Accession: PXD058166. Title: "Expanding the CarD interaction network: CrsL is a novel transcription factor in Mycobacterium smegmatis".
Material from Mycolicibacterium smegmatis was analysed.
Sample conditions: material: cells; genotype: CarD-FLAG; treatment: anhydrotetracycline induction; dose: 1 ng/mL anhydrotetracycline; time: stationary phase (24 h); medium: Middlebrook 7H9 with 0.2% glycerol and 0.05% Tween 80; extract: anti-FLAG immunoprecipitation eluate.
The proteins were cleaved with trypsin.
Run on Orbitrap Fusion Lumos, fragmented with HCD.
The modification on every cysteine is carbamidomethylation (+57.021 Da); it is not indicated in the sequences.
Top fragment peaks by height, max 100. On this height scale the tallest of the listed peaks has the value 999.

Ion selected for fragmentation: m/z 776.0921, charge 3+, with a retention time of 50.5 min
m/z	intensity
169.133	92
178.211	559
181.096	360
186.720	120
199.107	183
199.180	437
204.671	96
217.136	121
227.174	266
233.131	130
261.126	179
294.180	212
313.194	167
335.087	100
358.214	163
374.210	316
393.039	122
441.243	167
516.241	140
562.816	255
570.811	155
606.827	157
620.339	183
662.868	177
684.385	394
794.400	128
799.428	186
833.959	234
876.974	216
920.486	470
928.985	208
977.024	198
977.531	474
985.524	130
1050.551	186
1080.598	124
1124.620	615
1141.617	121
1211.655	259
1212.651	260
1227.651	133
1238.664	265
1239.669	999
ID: ILM[Oxidation]LSSNNILSPASGKPLAMPR (highly likely)
Theoretical neutral mass: 2325.2549 Da | Bond coverage: 8 of 21 | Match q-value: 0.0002 | Taxon: Mycolicibacterium smegmatis
Matched peaks:
y6: 684.39
y11: 1124.62
y11^2+: 562.82
y12: 1211.66
y13^2+: 662.87
y17^2+: 876.97
y18^2+: 920.49
y19^2+: 977.02
y20^2+: 1050.55
b2: 227.17
b3: 374.21
a2: 199.18
int. PASGK: 441.24
y12 isotope: 1212.65